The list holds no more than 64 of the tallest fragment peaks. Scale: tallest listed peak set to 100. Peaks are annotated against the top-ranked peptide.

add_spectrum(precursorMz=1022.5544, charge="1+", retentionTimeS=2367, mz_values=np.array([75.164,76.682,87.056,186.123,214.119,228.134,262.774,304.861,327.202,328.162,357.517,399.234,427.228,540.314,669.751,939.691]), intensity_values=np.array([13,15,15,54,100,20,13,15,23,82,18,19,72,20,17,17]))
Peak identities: 214.119 = b2 | 328.162 = b3 | 427.228 = b4 | 540.314 = b5 | 87.056 = a1 | 186.123 = a2 | 399.234 = a4 | 327.202 = int. NVI
Hits:
- NVNVIISTY: 0.98
Calculated mass: 1021.5444 Da; Error: +2.7 ppm; Intensity explained: 75%; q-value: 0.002; From protein: Elongation factor 2 (EEF2, P13639); Observed mass: 1021.547 Da

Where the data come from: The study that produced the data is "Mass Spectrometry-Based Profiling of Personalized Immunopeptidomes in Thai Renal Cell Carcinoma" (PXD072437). This one is from Homo sapiens. Proteolytic digestion was not part of the sample preparation. Data acquired on Q Exactive HF.